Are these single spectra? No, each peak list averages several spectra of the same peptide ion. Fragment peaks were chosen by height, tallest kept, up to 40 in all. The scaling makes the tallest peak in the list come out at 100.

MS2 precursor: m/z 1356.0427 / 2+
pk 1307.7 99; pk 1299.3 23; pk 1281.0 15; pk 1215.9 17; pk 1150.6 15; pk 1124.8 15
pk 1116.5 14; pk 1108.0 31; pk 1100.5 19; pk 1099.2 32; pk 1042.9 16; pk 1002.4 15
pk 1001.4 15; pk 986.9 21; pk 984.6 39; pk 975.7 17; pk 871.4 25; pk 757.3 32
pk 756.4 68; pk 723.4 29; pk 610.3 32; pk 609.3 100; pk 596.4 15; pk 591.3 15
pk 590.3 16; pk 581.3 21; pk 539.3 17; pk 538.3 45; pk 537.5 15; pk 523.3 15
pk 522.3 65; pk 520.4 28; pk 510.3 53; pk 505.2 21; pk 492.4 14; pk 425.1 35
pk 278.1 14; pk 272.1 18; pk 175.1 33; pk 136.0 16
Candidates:
- IAESHANYDS(+79.97)AEEDDIDFSPYSR, 95%
Modifications: phosphorylation on S10
Calculated mass: 2710.0708 Da
Backbone bonds with an ion: 9 of 22
Stretches of unproven order: I1-H5, A6-N7, Y8-D9, S10-D15, F18-S19, Y21-S22
Ion assignments: 136.0 [Imm-Y] | 175.1 [y1] | 425.1 [y3] | 505.2 [y4-NH3] | 510.3 [a5] | 520.4 [b5-H2O] | 522.3 [y4] | 523.3 [y4 M+1] | 538.3 [b5] | 539.3 [b5 M+1] | 581.3 [a6] | 609.3 [y5 or b6] | 723.4 [b7] | 756.4 [y6] | 757.3 [y6 M+1] | 871.4 [y7] | 984.6 [y8] | 1001.4 [b9] | 1042.9 [y17-H2O 2+ or b18-H2O 2+] | 1150.6 [y20-H3PO4 2+ or b10-H2O]

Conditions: This sample is of Zea mays origin. Dissociation method: HCD. MS2 resolution: low (0.5 m/z tolerance).